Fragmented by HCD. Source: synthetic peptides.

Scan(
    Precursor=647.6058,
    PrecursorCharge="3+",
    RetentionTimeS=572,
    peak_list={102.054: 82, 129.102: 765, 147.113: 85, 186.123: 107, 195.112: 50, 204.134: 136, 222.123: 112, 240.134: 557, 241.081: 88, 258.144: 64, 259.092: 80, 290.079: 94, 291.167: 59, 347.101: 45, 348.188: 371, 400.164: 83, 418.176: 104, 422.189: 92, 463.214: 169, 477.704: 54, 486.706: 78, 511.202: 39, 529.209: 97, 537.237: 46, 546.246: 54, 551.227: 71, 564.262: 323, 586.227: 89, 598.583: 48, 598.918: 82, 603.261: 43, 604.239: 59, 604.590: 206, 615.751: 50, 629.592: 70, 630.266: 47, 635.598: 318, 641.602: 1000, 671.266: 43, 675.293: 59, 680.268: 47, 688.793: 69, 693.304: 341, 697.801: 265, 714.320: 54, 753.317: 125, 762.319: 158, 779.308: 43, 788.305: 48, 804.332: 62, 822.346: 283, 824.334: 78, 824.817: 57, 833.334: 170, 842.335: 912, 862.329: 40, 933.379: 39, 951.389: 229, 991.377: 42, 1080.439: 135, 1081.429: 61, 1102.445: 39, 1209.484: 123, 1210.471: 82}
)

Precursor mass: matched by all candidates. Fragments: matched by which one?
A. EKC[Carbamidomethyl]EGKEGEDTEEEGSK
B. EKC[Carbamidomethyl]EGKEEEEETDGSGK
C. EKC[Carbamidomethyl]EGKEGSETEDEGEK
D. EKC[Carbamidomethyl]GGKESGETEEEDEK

Answer: B

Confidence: 99%
Identified fragments:
- 102.054: a1
- 129.102: y1-H2O
- 147.113: y1
- 186.123: y2-H2O
- 204.134: y2
- 240.134: b2-H2O
- 241.081: int EE-H2O
- 258.144: b2
- 259.092: int EE
- 290.079: int C[Carbamidomethyl]E
- 291.167: y3
- 347.101: int C[Carbamidomethyl]EG
- 348.188: y4
- 400.164: b3-H2O
- 418.176: b3
- 422.189: b7-H2O^2
- 463.214: y5
- 486.706: b8-H2O^2
- 529.209: b4-H2O
- 546.246: y6-H2O
- 551.227: b9-H2O^2
- 564.262: y6
- 586.227: b5-H2O
- 604.239: b5
- 604.590: y16^3
- 615.751: b10-H2O^2
- 641.602: precursor-H2O^3
- 675.293: y7-H2O
- 680.268: b11-H2O^2
- 688.793: y13-H2O^2
- 693.304: y7
- 697.801: y13^2
- 714.320: b6-H2O
- 753.317: y14-H2O^2
- 762.319: y14^2
- 788.305: b13-H2O^2
- 804.332: y8-H2O
- 822.346: y8
- 833.334: y15-H2O^2
- 842.335: y15^2
- 933.379: y9-H2O
- 951.389: y9
- 1080.439: y10
- 1102.445: b9-NH3
- 1209.484: y11